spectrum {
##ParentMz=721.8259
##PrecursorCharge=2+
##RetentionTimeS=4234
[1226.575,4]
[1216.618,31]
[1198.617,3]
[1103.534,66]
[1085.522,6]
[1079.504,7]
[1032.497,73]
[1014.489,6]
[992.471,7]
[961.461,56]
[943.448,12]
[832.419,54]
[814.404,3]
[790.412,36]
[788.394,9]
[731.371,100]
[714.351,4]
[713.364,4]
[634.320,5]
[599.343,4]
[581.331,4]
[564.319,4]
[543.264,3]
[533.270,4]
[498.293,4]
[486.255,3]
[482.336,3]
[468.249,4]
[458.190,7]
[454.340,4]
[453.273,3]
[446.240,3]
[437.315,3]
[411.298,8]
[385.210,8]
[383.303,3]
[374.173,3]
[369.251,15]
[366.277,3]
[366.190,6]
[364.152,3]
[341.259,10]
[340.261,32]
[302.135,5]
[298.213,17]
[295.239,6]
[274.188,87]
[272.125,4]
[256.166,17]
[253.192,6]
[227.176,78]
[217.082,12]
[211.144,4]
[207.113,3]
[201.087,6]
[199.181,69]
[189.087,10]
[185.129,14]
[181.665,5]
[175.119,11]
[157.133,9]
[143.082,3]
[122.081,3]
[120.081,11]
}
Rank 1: SEFSSDPEFIER
Conf.: probable, 90%
Theoretical neutral mass: 1441.6361 Da
Mass error: +0.8 ppm
Share of listed intensity explained: 10%
Backbone bonds with an ion: 6 of 11
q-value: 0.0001
Source protein: Serine/threonine-protein kinase PknA (pknA, P9WI83)
Measured neutral mass: 1441.637 Da
Fragment annotation: imm. F = 120.081, y(1) = 175.119, a(2) = 189.087, b(2) = 217.082, b(3) = 364.152, y(4) = 564.319, y(6) = 790.412, y(8) = 992.471, y(9) = 1079.504, y(10) = 1226.575
Probably co-isolated: LLLAAETPTSGDVR, 2+, precursor 721.90. Ions: b(2) = 227.176, y(2) = 274.188, b(3) = 340.261, b(4) = 411.298, y(4) = 446.240, b(5) = 482.336, y(5) = 533.270, y(6) = 634.320, y(7) = 731.371, y(8) = 832.419, y(9) = 961.461, y(10) = 1032.497, y(11) = 1103.534, y(12) = 1216.618

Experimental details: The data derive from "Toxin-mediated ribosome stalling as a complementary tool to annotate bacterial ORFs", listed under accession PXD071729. The sample was prepared from Mycobacterium tuberculosis H37Rv. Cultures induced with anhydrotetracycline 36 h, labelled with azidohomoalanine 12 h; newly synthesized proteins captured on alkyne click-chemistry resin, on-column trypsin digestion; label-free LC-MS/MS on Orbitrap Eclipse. Protein digestion was performed with trypsin. Analysis was carried out on Orbitrap Eclipse.